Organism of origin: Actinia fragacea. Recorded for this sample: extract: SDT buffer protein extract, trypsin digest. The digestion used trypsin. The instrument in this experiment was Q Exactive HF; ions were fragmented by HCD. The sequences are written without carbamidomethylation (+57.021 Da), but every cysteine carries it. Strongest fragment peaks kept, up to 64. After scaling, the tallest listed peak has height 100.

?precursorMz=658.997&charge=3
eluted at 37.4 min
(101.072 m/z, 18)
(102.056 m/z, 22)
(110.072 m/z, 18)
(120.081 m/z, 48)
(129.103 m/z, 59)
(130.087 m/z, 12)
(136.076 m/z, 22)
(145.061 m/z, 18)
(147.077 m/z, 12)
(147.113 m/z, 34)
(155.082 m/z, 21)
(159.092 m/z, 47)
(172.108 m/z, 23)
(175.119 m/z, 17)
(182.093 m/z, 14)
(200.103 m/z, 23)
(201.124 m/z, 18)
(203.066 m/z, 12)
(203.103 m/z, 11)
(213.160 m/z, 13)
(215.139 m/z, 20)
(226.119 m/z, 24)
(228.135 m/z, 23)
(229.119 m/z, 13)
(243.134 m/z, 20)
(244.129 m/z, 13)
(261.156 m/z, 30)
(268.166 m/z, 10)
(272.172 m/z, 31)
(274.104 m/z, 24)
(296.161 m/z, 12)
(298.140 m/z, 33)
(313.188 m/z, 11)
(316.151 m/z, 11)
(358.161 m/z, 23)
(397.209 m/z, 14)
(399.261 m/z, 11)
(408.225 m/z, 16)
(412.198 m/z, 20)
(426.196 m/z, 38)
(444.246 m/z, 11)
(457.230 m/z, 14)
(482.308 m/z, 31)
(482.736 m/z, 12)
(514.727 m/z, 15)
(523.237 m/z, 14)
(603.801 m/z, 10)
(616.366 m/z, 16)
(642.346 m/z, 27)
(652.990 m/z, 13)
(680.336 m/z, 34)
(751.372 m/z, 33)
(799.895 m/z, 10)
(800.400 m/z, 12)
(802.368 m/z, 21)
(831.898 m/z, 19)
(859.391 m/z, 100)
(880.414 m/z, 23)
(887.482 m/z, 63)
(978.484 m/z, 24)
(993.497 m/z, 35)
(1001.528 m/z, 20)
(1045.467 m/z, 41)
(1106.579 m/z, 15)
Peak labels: 147.113 (y1 +K); 261.156 (y2 +N); 408.225 (y3 +F); 680.336 (y7); 751.372 (y8 +A); 880.414 (y9 +E); 993.497 (y10 +L); 1106.579 (y11 +I); 831.898 (y16^2); 200.103 (b2 +QA); 313.188 (b3 +L); 129.103 (y1-18); 130.087 (y1-17); 244.129 (y2-17); 799.895 (y16-64^2); 182.093 (b2-18); 296.161 (b3-17); 397.209 (b4-17); 426.196 (b8-18^2); 482.736 (b9-18^2); 603.801 (b11-18^2); 101.072 (a1); 172.108 (a2); 652.990 (precursor-18^3); 102.056 (immonium E); 110.072 (immonium H); 120.081 (immonium F); 800.400 (y16-64^2 iso1)
Top hit: QALTNM(ox)GHILEAGGSAFNK (confidence 99%)
Elemental formula: C84H135N25O28S
Calculated monoisotopic mass: 1973.9629 Da
Matched intensity: 42%
Backbone bonds with an ion: 10 of 18
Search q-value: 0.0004
Order not fixed by the main ion series: Q1-A2, T4-H8, G13-A16